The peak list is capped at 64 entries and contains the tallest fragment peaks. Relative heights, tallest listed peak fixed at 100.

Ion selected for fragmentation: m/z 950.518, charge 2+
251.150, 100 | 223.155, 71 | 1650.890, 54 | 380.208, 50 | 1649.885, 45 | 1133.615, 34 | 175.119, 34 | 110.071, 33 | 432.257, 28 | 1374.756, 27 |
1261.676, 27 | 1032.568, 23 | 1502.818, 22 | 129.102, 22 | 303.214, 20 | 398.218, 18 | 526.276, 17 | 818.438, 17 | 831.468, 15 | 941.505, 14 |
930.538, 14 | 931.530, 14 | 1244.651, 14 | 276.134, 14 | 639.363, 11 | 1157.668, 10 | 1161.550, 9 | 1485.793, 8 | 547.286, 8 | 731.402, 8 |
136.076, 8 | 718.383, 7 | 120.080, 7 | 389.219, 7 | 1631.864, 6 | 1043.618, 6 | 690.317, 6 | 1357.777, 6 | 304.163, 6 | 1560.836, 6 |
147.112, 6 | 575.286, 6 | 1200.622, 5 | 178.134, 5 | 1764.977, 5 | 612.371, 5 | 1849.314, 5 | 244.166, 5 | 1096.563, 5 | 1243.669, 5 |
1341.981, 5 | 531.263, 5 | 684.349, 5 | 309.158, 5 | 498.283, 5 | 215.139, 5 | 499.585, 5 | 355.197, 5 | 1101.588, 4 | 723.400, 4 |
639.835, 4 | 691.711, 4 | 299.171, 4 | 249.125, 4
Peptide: HLFQLQTTLSAIDEKR, secure, 99%
Monoisotopic mass: 1899.0214 Da; Intensity explained: 76%; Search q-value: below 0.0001; Observed mass: 1899.021 Da; Order taken from the database: H1-L2, T8-L9, A11-I12
Matched peaks: 110.071 [imm H]; 120.080 [imm F]; 175.119 [y1+]; 215.139 [internal TL]; 223.155 [a2+]; 251.150 [b2+]; 276.134 [internal FQ]; 303.214 [y2+]; 380.208 [b3-H2O+]; 389.219 [internal LFQ]; 398.218 [b3+]; 432.257 [y3+]; 498.283 [a4+]; 526.276 [b4+]; 547.286 [y4+]; 639.363 [b5+]; 731.402 [y6+]; 818.438 [y7+]; 941.505 [precursor-H2O++]; 1032.568 [y9+]; 1133.615 [y10+]; 1243.669 [y11-H2O+]; 1244.651 [y11-NH3+]; 1261.676 [y11+]; 1374.756 [y12+]; 1485.793 [y13-NH3+]; 1502.818 [y13+]; 1631.864 [y14-H2O+]; 1649.885 [y14+]; 1650.890 [y14+ isotope]

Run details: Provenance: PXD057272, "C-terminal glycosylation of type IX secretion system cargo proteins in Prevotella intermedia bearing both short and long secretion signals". The sample derives from Prevotella intermedia ATCC 25611 = DSM 20706. The sample: strain: ATCC 25611; medium: brain-heart infusion and tryptic soy broth with hemin, vitamin K and cysteine; time: 24 h growth. Proteolytic enzyme: trypsin. The instrument was Orbitrap Fusion Lumos.